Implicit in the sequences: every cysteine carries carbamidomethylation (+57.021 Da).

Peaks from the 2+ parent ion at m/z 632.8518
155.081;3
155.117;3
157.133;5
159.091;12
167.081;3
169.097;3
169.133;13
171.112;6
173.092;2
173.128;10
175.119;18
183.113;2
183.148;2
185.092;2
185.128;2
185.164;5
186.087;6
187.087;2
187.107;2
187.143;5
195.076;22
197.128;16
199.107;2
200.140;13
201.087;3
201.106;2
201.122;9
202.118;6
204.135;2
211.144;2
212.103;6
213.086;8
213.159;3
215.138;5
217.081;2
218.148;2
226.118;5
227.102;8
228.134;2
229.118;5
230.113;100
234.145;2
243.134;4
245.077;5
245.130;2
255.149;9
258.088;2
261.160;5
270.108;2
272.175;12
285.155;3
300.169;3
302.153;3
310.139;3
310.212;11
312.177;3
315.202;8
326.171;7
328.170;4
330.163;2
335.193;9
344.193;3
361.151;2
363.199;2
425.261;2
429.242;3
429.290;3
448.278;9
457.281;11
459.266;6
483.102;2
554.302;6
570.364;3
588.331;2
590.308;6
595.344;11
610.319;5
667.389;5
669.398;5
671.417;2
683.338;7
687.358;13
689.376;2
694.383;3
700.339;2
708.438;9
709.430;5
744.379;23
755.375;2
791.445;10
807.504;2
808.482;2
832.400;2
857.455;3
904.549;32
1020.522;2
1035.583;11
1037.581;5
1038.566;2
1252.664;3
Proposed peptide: TQMPVIFLTSK, firm
PTMs: none
Molecular formula: C58H97N13O16S
Precursor error: -0.5 ppm
Explained intensity: 36%
Cleavages seen: 8 of 10
Organism: Ruegeria pomeroyi
Observed mass: 1263.689 Da
Stretches of unproven order: T1-Q2, S10-K11
Annotated peaks: 234.145 y(2)+, 335.193 y(3)+, 448.278 y(4)+, 595.344 y(5)+, 708.438 y(6)+, 807.504 y(7)+, 904.549 y(8)+, 1035.583 y(9)+, 230.113 b(2)+, 361.151 b(3)+, 212.103 b(2)-H2O+, 213.086 b(2)-NH3+, 202.118 a(2)+, 310.212 internal PVI, 328.170 internal MPV, 457.281 internal PVIF, 570.364 internal PVIFL, 671.417 internal PVIFLT
Likely interfering peptide: LGNPLDPETTIGPMANVR/3 at m/z 632.33, with 171.112 b(2)+, 175.119 y(1)+, 285.155 b(3)+, 459.266 y(4)+, 590.308 y(5)+, 610.319 b(6)+, 687.358 y(6)+, 744.379 y(7)+

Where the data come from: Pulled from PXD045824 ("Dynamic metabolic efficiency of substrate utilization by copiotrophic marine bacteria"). Organisms in this study: Alteromonas macleodii and Ruegeria pomeroyi DSS-3. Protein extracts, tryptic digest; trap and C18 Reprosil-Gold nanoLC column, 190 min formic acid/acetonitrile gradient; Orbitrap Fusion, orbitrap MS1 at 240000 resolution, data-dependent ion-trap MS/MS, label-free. The sample: strain: DSS-3; material: cells; medium: acetate. Proteolysis: trypsin. MS used: Orbitrap Fusion.